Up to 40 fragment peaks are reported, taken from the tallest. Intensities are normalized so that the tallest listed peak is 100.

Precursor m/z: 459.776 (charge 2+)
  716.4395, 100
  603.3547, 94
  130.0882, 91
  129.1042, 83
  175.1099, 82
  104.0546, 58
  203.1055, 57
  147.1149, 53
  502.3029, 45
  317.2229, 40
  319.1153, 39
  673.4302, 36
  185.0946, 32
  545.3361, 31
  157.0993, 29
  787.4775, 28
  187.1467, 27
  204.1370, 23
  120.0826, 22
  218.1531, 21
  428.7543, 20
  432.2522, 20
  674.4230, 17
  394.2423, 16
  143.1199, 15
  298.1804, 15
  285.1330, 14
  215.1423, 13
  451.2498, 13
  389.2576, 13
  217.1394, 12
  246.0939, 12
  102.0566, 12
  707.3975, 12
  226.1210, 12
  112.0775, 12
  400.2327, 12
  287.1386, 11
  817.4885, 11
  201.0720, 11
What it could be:
1) TTLTANVAK	90%
Chemical formula: C39H71N11O14
Intensity explained: 61%
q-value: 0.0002
Organism: Carnobacterium maltaromaticum
Measured neutral mass: 917.537 Da
Residues whose order the peaks leave open: A5-N6
Labelled peaks:
129.1042 → y1-H2O+
130.0882 → y1-NH3+
147.1149 → y1+
175.1099 → a2+
185.0946 → b2-H2O+
187.1467 → internal-TL-CO
203.1055 → b2+
215.1423 → internal-TL
218.1531 → y2+
287.1386 → internal-TAN
298.1804 → b3-H2O+
317.2229 → y3+
502.3029 → y5+
603.3547 → y6+
716.4395 → y7+
817.4885 → y8+
Likely also present: MNKIDLGK, charge 2, m/z 459.76; its peaks: y2+ 204.1370, b2+ 246.0939, y4+ 432.2522, y5+ 545.3361, y6+ 673.4302, y7+ 787.4775

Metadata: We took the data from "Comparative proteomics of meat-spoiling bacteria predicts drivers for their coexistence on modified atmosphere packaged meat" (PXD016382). The sample: material: bacterial cells; medium: meat simulation medium; time: exponential growth phase. Digestion of the proteins employed trypsin. Fragmentation by HCD; spectra measured on Q Exactive HF-X.